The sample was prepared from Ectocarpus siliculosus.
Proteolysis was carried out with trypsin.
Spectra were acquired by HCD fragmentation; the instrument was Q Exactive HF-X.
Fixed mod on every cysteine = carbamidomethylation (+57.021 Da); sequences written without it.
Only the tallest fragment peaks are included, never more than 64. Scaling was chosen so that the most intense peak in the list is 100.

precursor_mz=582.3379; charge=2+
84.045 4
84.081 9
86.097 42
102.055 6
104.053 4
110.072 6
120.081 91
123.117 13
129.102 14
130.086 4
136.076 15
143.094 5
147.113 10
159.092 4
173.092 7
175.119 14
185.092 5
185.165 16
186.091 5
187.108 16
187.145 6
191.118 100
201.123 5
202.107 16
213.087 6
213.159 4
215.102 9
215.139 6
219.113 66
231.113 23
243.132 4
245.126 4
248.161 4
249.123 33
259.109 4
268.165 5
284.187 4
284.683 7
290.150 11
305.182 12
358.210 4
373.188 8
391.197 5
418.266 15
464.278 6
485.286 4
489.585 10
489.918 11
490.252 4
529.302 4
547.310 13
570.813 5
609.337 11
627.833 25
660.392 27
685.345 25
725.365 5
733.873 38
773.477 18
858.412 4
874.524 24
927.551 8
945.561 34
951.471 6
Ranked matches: {"AFATLLELGTK": "99%"}
Molecular formula: C54H90N12O16
Mass error: +1.3 ppm
Bond coverage: 9 of 10
Protein match: Cytochrome c peroxidase, mitochondrial (Esi_0009_0009, D8LTK5)
Measured neutral mass: 1162.661 Da
Fragment assignments:
a2+: 191.118
immonium F: 120.081
b2+: 219.113
immonium L/I: 86.097
y9+: 945.561
y6+: 660.392
y8+: 874.524
y7+: 773.477
y4+: 418.266
y1-H2O+: 129.102
y5+: 547.310
y3+: 305.182
b3+: 290.150
y1+: 147.113
immonium K-NH3: 84.081
y9-H2O+: 927.551
b4-H2O+: 373.188
int(AT): 173.092
int(TL-CO): 187.145
y9-H2O++: 464.278
immonium E: 102.055
int(TL): 215.139
b4+: 391.197
immonium E-H2O: 84.045
y1-NH3+: 130.086
y5-H2O+: 529.302
int(LE): 243.132
y2+: 248.161